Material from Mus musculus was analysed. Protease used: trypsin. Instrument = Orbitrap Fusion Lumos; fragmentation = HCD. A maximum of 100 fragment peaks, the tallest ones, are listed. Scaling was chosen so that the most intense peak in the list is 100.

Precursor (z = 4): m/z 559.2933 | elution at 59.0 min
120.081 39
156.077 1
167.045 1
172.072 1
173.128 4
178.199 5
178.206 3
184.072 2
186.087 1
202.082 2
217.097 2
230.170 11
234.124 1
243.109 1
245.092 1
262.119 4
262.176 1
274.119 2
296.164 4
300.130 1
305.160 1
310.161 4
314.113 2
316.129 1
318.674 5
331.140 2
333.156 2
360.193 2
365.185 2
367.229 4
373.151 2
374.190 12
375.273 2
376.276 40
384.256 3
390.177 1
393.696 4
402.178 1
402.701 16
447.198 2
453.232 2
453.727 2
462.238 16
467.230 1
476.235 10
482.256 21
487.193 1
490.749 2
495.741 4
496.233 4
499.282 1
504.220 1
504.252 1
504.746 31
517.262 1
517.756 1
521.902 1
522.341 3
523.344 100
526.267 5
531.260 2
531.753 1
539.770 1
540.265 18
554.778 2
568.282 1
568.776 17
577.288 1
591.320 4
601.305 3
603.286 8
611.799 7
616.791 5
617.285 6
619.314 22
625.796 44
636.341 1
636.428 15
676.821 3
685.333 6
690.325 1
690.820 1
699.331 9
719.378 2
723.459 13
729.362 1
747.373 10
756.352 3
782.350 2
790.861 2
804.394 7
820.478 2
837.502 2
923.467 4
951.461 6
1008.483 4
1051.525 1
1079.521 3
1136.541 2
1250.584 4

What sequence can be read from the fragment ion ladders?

For precursor m/z 559.2933 and charge 4+: neutral mass 2233.144 Da.

y series, read from the C-terminus, beginning at water plus a proton (19.018):
y1 376.276: +357.258 = K(+229.16)
y2 523.344: +147.068 = F
y3 636.428: +113.084 = L/I
y4 723.459: +87.031 = S
y5 837.502: +114.043 = N
From: last y ion; to: whole peptide (MH+); difference: 1396.65 = a gap of unknown composition

b ions: N-terminus first, starting mass one proton (1.007):
b1 367.229: +366.222 = H with the terminal +229.16
b2 482.256: +115.027 = a mass that would fit D
b3 619.314: +137.058 = H
b4 747.373: +128.059 = Q
b5 804.394: +57.021 = G
b6 951.461: +147.067 = F
b7 1008.483: +57.022 = G
b8 1079.521: +71.038 = A
b9 1136.541: +57.020 = G
b10 1250.584: +114.043 = N

Given the precursor mass, the b ion at 1250.584 and the y ion at 837.502 break bonds that are 147.07 apart: F

Partial sequence: [+229.1629]-H[gap 115.027]HQGFGAGNFNSLFK[+229.1629]. Mass does not tell L from I, so L stands for either.

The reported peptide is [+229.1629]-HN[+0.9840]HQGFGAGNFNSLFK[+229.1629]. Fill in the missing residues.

115.027 Da is N[+0.9840], whose residues add up to 115.027.
The whole peptide comes to 2233.143 Da, against 2233.144 measured.

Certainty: 0.99
Peak assignments: 523.34 is y2, 625.80 is b10++, 376.28 is y1, 120.08 is imm. F, 504.75 is b7++, 619.31 is b3, 482.26 is b2, 540.27 is b8++, 568.78 is b9++, 462.24 is int FNSL, 402.70 is b5++, 636.43 is y3, 723.46 is y4, 374.19 is b4++, 230.17 is whole tag, 747.37 is b4, 476.24 is b6++, 699.33 is b11++, 804.39 is b5, 951.46 is b6, 617.29 is b10-NH3++, 616.79 is b10-H2O++, 591.32 is a3, 262.12 is int NF, 495.74 is b7-H2O++, 367.23 is b1, 393.70 is b5-H2O++, 310.16 is b3++, 496.23 is b7-NH3++, 923.47 is a6, 1008.48 is b7, 1250.58 is b10, 756.35 is b12++, 1079.52 is b8, 601.31 is b3-H2O, 1136.54 is b9, 837.50 is y5, 531.26 is b8-H2O++, 719.38 is a4, 790.86 is b13-H2O++, 202.08 is int NS, 365.19 is b4-H2O++, 184.07 is int NS-H2O, 333.16 is int QGF, 820.48 is y5-NH3, 300.13 is int GAGN, 690.82 is b11-NH3++, 1051.53 is a8, 172.07 is int GN, 390.18 is int QGFG, 531.75 is b8-NH3++, 262.18 is y2++, 234.12 is int NF-CO, 467.23 is b6-H2O++, 186.09 is int QG, 243.11 is int AGN, 690.33 is b11-H2O++, 729.36 is b4-H2O